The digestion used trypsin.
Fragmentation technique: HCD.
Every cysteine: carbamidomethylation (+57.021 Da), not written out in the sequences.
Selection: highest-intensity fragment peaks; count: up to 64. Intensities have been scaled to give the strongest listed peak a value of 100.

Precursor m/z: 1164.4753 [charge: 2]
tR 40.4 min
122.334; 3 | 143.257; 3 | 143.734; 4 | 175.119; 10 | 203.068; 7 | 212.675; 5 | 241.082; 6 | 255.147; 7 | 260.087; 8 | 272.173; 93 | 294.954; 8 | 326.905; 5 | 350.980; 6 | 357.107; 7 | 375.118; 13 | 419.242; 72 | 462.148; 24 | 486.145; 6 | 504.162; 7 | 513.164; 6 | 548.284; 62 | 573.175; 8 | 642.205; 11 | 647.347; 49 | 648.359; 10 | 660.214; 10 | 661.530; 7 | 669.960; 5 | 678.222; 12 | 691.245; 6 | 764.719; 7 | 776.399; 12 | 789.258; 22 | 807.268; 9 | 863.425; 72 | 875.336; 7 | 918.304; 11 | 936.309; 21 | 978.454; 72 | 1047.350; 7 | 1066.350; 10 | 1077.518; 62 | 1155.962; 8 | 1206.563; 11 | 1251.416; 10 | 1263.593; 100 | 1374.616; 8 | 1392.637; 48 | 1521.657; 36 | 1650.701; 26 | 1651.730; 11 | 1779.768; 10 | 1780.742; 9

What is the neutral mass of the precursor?
2326.936 Da, i.e. (m/z − 1.00728) × 2.

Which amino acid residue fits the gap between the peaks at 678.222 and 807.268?
The gap equals 129.046 and corresponds to glutamate (E), which has a residue mass of 129.043.

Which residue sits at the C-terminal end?
Arginine, symbol R.

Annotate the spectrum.
175.119 y1 +R; 272.173 y2 +P; 419.242 y3 +F; 548.284 y4 +E; 647.347 y5 +V; 776.399 y6 +E; 863.425 y7 +S; 978.454 y8 +D; 1077.518 y9 +V; 1206.563 y10 +E; 1263.593 y11 +G; 1392.637 y12 +E; 1521.657 y13 +E; 1650.701 y14 +E; 1779.768 y15 +E; 260.087 b3 +SGD; 375.118 b4 +D; 462.148 b5 +S; 678.222 b7 +SE; 807.268 b8 +E; 936.309 b9 +E; 1251.416 b12 +EGE; 255.147 y2-NH3; 1374.616 y12-H2O; 357.107 b4-H2O; 660.214 b7-H2O; 789.258 b8-H2O; 918.304 b9-H2O; 1047.350 b10-H2O; 1155.962 parent-NH3++; 203.068 internal DS

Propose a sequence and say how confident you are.
SGDDSSEEEEGEVDSEVEFPR, probability 0.99

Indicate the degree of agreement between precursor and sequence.
Calculated m/z 1164.4671 implies an error of +7.0 ppm.